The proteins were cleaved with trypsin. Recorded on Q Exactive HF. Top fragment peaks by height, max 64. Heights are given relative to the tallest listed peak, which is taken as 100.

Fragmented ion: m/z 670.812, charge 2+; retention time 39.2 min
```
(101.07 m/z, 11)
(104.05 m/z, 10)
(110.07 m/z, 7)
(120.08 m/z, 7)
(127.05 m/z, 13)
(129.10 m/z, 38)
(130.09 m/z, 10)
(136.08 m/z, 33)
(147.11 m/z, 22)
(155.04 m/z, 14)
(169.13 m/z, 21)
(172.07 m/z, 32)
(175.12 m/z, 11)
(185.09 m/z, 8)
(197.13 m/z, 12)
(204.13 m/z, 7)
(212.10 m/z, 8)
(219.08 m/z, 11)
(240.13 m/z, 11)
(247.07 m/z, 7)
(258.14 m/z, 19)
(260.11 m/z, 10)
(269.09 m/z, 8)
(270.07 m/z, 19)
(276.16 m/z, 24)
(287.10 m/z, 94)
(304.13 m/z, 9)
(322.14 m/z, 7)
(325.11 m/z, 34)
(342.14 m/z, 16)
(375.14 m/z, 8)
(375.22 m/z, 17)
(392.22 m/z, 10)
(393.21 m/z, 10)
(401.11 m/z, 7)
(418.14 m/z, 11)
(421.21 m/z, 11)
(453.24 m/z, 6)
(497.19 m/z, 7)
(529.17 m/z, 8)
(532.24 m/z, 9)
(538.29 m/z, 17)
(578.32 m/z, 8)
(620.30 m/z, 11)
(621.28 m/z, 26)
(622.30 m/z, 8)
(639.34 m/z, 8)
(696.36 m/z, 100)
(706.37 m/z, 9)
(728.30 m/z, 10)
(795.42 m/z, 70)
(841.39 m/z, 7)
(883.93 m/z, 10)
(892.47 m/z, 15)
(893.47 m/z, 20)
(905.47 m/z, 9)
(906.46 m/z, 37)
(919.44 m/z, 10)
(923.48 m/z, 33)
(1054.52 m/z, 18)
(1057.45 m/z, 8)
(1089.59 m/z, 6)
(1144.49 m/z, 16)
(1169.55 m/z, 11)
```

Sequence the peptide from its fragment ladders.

The precursor is at m/z 670.812, its charge is 2+, and its neutral mass is 1339.609 Da.

y-ion ladder, read starting at the C-terminus, from H2O plus a proton (19.018):
y1 147.11: +128.09 = K
y2 276.16: +129.05 = E
y3 375.22: +99.06 = V
y4 538.29: +163.07 = Y
y5 639.34: +101.05 = T
y6 696.36: +57.02 = G
y7 795.42: +99.06 = V
y8 923.48: +128.06 = Q
y9 1054.52: +131.04 = M
y10 1169.55: +115.03 = D
Spacing between the final y ion and MH+: 171.07 = a gap consistent with G + N

b series read N-terminus first; origin at a proton (1.007):
b2 172.07: +171.06 = a gap consistent with G + N
b3 287.10: +115.03 = D
b4 418.14: +131.04 = M

What the steps support is <gap 171.06>DMQVGTYVEK; they leave the rest open.

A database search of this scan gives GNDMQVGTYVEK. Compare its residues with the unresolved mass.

171.06 = GN (calculated 171.064)
Calculated mass 1339.608 Da; observed 1339.609 Da.

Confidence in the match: 99%
Fragment annotation: y1 +K at 147.11 | y2 +E at 276.16 | y3 +V at 375.22 | y4 +Y at 538.29 | y5 +T at 639.34 | y6 +G at 696.36 | y7 +V at 795.42 | y8 +Q at 923.48 | y9 +M at 1054.52 | y10 +D at 1169.55 | b2 +GN at 172.07 | b3 +D at 287.10 | b4 +M at 418.14 | y1-H2O at 129.10 | y1-NH3 at 130.09 | y2-H2O at 258.14 | y5-NH3 at 622.30 | y8-H2O at 905.47 | y8-NH3 at 906.46 | y8-H2O 2+ at 453.24 | b2-NH3 at 155.04 | b3-H2O at 269.09 | b3-NH3 at 270.07 | b4-NH3 at 401.11 | b5-NH3 at 529.17 | internal DM-CO at 219.08 | internal DM at 247.07 | internal MQ at 260.11 | internal GTY-H2O at 304.13 | internal GTY at 322.14 | internal DMQ at 375.14 | internal VGTY at 421.21 | Q immonium at 101.07 | M immonium at 104.05 | Y immonium at 136.08
Apparently also in the isolation window: YGGKDVPNSPVSVQSVSTGK/3 at m/z 669.34, with y2 at 204.13 | y4 at 392.22 | y6 at 578.32 | b6 at 620.30 | y7 at 706.37 | y9 at 892.47